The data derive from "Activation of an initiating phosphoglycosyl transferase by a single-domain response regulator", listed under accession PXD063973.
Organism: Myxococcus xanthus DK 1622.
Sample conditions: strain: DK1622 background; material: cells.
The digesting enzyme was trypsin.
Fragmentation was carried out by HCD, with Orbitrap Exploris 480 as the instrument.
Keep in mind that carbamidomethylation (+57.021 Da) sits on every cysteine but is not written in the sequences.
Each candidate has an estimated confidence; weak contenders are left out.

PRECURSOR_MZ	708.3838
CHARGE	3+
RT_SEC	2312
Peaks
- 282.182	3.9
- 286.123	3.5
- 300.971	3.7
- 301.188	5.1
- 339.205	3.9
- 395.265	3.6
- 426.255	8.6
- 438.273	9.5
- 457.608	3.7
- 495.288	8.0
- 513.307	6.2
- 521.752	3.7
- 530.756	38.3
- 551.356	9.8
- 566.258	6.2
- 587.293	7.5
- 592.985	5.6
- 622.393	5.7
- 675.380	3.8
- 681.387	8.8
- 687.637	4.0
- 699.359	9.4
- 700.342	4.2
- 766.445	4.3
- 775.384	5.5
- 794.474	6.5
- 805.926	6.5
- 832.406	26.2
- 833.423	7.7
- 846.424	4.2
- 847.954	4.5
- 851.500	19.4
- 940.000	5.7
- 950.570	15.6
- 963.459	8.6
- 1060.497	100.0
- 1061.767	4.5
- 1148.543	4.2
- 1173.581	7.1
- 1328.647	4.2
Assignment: TAGVALPAIGVLPMGTGNAWAR, probability 0.90
PTMs: none
Theoretical neutral mass: 2122.1357 Da
Precursor error: -2.9 ppm
Explained intensity: 75%
Bond coverage: 9 of 21
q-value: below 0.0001
Observed mass: 2122.130 Da
Stretches of unproven order: T1-L6, P7-A8, T16-R22
Peaks accounted for:
- y10, 1060.497
- y10++, 530.756
- y8, 832.406
- b10, 851.500
- b11, 950.570
- int PAIGVL, 551.356
- int PAIGV, 438.273
- b8, 681.387
- y9, 963.459
- b6-H2O, 495.288
- y11++, 587.293
- y11, 1173.581
- b9, 794.474
- y16++, 805.926
- b6, 513.307
- y7, 775.384
- int PAIG, 339.205
- int ALP, 282.182
- y10-H2O++, 521.752
- int LPAI, 395.265
- int PMG, 286.123